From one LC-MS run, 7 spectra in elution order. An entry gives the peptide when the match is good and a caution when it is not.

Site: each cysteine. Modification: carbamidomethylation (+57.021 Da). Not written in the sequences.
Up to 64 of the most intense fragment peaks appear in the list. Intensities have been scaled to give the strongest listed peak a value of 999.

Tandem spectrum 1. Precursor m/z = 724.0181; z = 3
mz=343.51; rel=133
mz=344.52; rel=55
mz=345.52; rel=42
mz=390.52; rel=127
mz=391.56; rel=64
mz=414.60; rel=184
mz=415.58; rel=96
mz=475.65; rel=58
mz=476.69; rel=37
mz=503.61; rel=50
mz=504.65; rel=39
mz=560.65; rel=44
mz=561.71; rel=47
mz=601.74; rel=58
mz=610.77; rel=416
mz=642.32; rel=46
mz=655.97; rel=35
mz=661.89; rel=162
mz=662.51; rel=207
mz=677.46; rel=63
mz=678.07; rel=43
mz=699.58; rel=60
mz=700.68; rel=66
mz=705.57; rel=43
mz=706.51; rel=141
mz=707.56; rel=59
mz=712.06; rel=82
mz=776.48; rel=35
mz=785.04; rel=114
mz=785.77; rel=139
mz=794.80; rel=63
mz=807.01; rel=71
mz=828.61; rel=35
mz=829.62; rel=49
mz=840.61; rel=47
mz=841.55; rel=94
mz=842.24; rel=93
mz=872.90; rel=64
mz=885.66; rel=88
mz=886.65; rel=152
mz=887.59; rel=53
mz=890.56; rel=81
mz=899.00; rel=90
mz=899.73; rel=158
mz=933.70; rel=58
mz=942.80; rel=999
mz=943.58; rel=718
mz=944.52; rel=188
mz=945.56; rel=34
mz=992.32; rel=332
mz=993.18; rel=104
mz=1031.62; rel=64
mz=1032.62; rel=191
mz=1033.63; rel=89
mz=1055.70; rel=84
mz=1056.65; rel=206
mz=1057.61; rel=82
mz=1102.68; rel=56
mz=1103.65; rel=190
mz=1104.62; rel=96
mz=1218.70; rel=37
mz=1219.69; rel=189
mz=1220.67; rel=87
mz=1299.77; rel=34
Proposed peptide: GEVSDLQSALAEAEAHSGELR with an M+1 precursor (favoured, 80%)
Observed mass: 2169.032 Da (M+1 peak)
Annotation:
- 677.46: y13^2+
- 785.04: y15^2+
- 841.55: y16^2+
- 899.00: y17^2+
- 942.80: y18^2+
- 992.32: y19^2+
- 661.89: y19^3+
- 1056.65: y20^2+
- 712.06: y14-H2O^2+

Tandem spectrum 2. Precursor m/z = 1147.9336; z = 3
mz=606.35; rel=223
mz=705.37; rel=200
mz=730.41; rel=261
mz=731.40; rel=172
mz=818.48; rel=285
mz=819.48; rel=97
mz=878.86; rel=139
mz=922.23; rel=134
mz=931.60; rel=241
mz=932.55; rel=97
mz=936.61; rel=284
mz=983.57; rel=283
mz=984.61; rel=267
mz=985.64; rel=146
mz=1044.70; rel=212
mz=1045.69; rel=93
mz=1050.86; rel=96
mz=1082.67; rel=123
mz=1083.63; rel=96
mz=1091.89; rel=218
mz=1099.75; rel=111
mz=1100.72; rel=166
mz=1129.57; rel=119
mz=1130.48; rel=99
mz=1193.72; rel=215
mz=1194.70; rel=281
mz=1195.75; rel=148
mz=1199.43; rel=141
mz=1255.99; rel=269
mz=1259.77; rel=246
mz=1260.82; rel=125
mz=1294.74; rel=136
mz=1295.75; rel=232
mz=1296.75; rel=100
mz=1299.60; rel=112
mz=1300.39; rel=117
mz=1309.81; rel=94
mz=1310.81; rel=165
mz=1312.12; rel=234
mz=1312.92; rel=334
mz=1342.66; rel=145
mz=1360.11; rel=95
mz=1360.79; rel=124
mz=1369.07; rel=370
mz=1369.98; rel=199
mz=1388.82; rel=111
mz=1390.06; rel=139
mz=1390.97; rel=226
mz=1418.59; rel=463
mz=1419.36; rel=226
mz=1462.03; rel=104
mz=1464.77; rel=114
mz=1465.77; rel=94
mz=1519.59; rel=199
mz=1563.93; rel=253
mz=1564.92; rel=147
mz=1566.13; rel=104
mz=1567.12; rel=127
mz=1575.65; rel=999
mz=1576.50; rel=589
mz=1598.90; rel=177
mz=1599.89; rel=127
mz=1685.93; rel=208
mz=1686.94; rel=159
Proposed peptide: YKPCLPLIN[Deamidated]HQIYDSPLESQLLLVSDGATR (uncertain, 50%); else YKPCLPLINHQIYDSPLESQLLLVSDGATR with an M+1 precursor (outside chance, 20%); else YKPCLPLINHQ[Deamidated]IYDSPLESQLLLVSDGATR (outside chance, 20%)
Protein: tripeptidyl-peptidase II (CHLRE_16g675350v5, A0A2K3CVF8); Observed mass: 3440.779 Da
Annotation (first sequence):
- 606.35: y6
- 705.37: y7
- 818.48: y8
- 931.60: y9
- 1044.70: y10
- 1259.77: y12
- 1388.82: y13
- 1598.90: y15
- 1685.93: y16
- 1390.97: y25^2+
- 1575.65: y28^2+
- 1100.72: b9
- 1312.92: b22^2+
- 1369.07: b23^2+
- 1418.59: b24^2+
- 1082.67: b9-H2O
- 819.48: y8 M+1
- 932.55: y9 M+1
- 1045.69: y10 M+1
- 1260.82: y12 M+1
- 1599.89: y15 M+1
- 1686.94: y16 M+1

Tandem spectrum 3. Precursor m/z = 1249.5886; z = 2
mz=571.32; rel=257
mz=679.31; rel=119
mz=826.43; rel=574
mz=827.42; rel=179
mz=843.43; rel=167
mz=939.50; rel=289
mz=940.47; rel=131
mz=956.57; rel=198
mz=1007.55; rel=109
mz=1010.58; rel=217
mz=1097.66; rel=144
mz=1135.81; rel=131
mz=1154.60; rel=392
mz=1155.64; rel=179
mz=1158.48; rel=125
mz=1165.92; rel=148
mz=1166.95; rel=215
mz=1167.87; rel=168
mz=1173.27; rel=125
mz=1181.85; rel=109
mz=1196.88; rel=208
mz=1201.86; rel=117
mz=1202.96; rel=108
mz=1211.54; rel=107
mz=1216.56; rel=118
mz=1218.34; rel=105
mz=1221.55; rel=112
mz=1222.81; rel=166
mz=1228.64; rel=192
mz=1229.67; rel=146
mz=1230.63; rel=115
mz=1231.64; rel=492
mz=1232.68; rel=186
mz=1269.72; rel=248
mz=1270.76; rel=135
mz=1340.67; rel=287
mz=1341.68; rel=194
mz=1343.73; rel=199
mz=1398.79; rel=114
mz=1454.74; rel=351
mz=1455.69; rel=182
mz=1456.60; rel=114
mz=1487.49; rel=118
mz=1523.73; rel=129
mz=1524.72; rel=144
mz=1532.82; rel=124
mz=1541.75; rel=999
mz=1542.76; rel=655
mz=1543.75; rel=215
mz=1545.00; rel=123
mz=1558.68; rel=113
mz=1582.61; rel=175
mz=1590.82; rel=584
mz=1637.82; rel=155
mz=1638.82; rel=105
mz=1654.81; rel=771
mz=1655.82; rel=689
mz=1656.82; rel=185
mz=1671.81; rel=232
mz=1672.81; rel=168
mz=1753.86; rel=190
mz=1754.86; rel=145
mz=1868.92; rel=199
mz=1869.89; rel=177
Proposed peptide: INCQLDVLSNADGSAIFEMGNTK with an M+1 precursor (secure, 99%)
Calculated mass: 2496.1625 Da; Matched intensity: 66%; Protein: Uncharacterized protein (CHLRE_06g284500v5, A8J275); Observed mass: 2497.163 Da (M+1 peak); Order not fixed by the main ion series: I1-N2, C3-L5, E18-K23
Annotation:
- 679.31: y6
- 826.43: y7
- 1010.58: y9
- 1097.66: y10
- 1154.60: y11
- 1269.72: y12
- 1340.67: y13
- 1454.74: y14
- 1541.75: y15
- 1654.81: y16
- 1753.86: y17
- 1868.92: y18
- 1135.81: y21^2+
- 843.43: b7
- 956.57: b8
- 1228.64: b11
- 1343.73: b12
- 1558.68: b15
- 1671.81: b16
- 1523.73: y15-H2O
- 1524.72: y15-NH3
- 1637.82: y16-NH3
- 1211.54: b11-NH3
- 939.50: y8 or b8-NH3
- 827.42: y7 M+1
- 1155.64: y11 M+1
- 1229.67: b11 M+1
- 1270.76: y12 M+1
- 1341.68: y13 M+1
- 1455.69: y14 M+1
- 1542.76: y15 M+1
- 1638.82: y16-NH3 M+1
- 1655.82: y16 M+1
- 1672.81: b16 M+1
- 1754.86: y17 M+1
- 1869.89: y18 M+1

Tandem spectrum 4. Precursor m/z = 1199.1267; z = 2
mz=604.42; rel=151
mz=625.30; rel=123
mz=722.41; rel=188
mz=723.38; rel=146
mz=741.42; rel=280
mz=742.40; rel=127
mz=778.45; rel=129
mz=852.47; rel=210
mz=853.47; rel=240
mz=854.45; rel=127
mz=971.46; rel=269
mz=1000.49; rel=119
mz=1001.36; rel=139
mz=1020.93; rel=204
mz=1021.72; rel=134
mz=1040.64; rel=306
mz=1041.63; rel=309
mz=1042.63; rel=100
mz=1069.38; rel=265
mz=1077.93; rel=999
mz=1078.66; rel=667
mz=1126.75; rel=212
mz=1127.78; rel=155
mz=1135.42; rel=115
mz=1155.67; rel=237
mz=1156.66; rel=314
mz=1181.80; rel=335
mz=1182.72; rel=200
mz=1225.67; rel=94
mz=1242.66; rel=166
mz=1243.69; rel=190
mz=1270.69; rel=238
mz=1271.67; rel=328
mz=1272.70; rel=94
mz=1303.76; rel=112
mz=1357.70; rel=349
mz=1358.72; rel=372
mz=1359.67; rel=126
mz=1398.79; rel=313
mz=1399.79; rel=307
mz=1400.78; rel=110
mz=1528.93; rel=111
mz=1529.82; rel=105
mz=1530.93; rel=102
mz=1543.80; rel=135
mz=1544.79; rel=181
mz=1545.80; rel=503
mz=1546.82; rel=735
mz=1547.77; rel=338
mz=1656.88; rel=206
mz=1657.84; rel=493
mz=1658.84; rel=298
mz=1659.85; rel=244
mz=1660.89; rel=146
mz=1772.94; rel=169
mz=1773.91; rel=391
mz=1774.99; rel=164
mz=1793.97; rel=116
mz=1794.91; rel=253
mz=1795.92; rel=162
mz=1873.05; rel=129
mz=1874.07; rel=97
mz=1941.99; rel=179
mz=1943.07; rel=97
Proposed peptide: PGIEEVNIFKDDSVIHFVNPK (secure, 99%)
Calculated mass: 2396.2376 Da; Matched intensity: 37%; Protein: Nascent polypeptide-associated complex subunit beta (CHLRE_03g213537v5, A8JBX6); Observed mass: 2396.239 Da; Order not fixed by the main ion series: P1-V6, N7-I8, S13-V14, F17-N19, P20-K21
Annotation:
- 604.42: y5
- 741.42: y6
- 1040.64: y9
- 1155.67: y10
- 1270.69: y11
- 1398.79: y12
- 1545.80: y13
- 1772.94: y15
- 625.30: b6
- 852.47: b8
- 1242.66: b11
- 1357.70: b12
- 1543.80: b14
- 1656.88: b15
- 1793.97: b16
- 1077.93: b19^2+
- 722.41: b7-NH3
- 1225.67: b11-NH3
- 742.40: y6 M+1
- 1358.72: b12 M+1
- 1399.79: y12 M+1

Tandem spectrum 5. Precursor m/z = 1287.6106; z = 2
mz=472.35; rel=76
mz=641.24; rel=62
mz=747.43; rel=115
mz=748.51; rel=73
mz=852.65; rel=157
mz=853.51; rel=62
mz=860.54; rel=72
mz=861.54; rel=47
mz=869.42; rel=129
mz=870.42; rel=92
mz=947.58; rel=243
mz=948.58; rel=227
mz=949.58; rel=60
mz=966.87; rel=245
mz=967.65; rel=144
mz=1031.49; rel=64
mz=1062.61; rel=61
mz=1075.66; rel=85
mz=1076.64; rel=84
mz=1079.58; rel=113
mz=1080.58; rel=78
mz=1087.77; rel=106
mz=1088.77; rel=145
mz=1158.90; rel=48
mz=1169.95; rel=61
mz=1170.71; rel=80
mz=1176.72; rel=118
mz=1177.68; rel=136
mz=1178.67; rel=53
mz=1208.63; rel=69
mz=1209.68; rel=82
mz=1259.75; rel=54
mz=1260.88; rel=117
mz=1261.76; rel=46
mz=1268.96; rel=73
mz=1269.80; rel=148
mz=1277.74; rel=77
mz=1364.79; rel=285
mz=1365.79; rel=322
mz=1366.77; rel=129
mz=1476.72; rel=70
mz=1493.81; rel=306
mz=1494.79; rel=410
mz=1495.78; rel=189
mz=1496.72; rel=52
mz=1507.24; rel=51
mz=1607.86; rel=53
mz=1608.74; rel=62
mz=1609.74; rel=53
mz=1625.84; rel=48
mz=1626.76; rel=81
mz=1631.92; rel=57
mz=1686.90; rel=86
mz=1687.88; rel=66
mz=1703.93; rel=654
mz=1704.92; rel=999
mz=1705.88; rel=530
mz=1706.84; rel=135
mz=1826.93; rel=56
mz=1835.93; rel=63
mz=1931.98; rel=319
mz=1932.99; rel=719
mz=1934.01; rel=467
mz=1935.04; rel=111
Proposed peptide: FSYNEPMPIESTTQ[Deamidated]SLCDLALR with an M+1 precursor (favoured, 70%); else FSYNEPMPIESTTQSLCDLALR with an M+2 precursor (outside chance, 15%)
The extra dalton could be deamidation or an isotope peak.
Protein: Proteasome subunit alpha type (CHLRE_17g724350v5, A8J6K9); Observed mass: 2573.207 Da (M+1 peak)
Annotation (first sequence):
- 472.35: y4
- 747.43: y6
- 860.54: y7
- 947.58: y8
- 1076.64: y9
- 1177.68: y10
- 1365.79: y12
- 1494.79: y13
- 1607.86: y14
- 1704.92: y15
- 1835.93: y16
- 1932.99: y17
- 1031.49: y18^2+
- 1088.77: y19^2+
- 641.24: b5
- 869.42: b7
- 1079.58: b9
- 1208.63: b10
- 1626.76: b14
- 1826.93: b16
- 1476.72: y13-H2O
- 1686.90: y15-H2O
- 1062.61: b9-NH3
- 1277.74: b11-H2O
- 1608.74: b14-H2O
- 748.51: y6 M+1
- 861.54: y7 M+1
- 870.42: b7 M+1
- 1080.58: b9 M+1
- 1178.67: y10 M+1
- 1366.77: y12 M+1
- 1495.78: y13 M+1
- 1705.88: y15 M+1
- 1934.01: y17 M+1

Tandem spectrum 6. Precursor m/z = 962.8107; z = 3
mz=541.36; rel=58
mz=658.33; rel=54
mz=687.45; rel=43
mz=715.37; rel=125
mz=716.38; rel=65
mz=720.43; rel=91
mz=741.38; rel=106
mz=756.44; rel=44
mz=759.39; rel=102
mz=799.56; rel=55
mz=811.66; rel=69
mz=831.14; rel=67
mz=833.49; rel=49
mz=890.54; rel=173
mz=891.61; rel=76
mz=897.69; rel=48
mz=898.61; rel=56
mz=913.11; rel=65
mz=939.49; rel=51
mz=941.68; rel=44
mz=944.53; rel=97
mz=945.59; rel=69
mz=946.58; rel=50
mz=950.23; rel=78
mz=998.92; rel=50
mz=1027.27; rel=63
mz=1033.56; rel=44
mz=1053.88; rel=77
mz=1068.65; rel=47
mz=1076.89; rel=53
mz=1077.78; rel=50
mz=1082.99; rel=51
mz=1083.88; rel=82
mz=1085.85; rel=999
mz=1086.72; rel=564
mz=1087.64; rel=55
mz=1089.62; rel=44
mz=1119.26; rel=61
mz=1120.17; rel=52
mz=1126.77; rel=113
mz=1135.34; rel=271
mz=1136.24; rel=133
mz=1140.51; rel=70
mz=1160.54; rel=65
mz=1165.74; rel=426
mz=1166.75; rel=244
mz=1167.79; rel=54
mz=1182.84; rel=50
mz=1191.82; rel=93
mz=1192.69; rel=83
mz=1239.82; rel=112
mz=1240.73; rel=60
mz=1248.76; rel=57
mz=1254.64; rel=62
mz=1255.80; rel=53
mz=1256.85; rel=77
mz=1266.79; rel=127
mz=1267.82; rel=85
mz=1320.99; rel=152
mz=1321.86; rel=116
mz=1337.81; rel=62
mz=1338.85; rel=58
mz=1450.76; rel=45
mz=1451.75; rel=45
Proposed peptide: LMEELVPFMDHGPLDAGAAGIAQINM[Oxidation]K with an M+2 precursor (probable, 90%)
Calculated mass: 2883.3969 Da; Matched intensity: 35%; Protein: Uncharacterized protein (CHLRE_03g191150v5, A8IRX8); Observed mass: 2885.410 Da (M+2 peak); Order not fixed by the main ion series: L1-M2, P7-D15, G17-A19, A22-K27
Annotation:
- 720.43: y6
- 833.49: y7
- 890.54: y8
- 1089.62: y11
- 1160.54: y12
- 1085.85: y21^2+
- 1135.34: y22^2+
- 1191.82: y23^2+
- 1320.99: y25^2+
- 715.37: b6
- 944.53: y9-NH3
- 716.38: b6 M+1
- 891.61: y8 M+1
- 945.59: y9-NH3 M+1

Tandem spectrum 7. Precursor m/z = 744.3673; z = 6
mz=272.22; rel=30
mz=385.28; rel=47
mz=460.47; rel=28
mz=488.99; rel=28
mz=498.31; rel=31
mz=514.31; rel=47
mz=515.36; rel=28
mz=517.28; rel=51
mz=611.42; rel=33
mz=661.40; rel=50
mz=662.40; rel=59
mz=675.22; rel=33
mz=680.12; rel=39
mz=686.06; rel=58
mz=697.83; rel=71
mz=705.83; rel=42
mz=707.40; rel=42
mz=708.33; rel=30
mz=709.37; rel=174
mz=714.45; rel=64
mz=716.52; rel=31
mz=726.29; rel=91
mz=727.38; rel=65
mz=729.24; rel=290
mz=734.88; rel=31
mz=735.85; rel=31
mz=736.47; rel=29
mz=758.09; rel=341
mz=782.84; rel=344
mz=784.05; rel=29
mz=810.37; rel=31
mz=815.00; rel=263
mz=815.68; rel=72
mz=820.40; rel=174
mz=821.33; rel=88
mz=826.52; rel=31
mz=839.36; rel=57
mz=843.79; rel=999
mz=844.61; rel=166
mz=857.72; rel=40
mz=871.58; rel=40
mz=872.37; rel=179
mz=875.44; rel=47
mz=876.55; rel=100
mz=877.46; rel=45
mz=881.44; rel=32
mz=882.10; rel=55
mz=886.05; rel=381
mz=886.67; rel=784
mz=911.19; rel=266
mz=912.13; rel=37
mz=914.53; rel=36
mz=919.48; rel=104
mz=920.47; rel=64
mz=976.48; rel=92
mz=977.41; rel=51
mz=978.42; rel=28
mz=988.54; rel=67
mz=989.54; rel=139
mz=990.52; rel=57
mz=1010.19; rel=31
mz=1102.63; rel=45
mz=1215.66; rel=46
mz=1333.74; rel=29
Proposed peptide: WLEDYLVGLDEVSSIIVSHDSGFLDHVCTHIIDYNNRK with an M+2 precursor (outside chance, 30%); else WLEDYLVGLDEVSSIIVSHDSGFLDHVCTHIIDYNN[Deamidated]RK with an M+1 precursor (outside chance, 15%); else WLEDYLVGLDEVSSIIVSHDSGFLDHVCTHIIDYN[Deamidated]NRK with an M+1 precursor (outside chance, 15%)
The extra dalton could be deamidation or an isotope peak.
Observed mass: 4460.160 Da (M+2 peak)
Annotation (first sequence):
- 843.79: y21^3+
- 876.55: y22^3+
- 707.40: b5
- 820.40: b6
- 919.48: b7
- 976.48: b8
- 1333.74: b11
- 514.31: y4-NH3
- 272.22: a2
- 821.33: b6 M+1
- 920.47: b7 M+1
- 977.41: b8 M+1

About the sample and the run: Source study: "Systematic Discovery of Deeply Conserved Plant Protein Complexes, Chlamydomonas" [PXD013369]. The sample analysed here came from Chlamydomonas reinhardtii. Conditions of this sample: run type: fraction series; material: whole cells; fraction: 50. Peptides were generated by digestion with trypsin. Frag. method: CID. Fragment masses are of low resolution, good to about 0.5 m/z.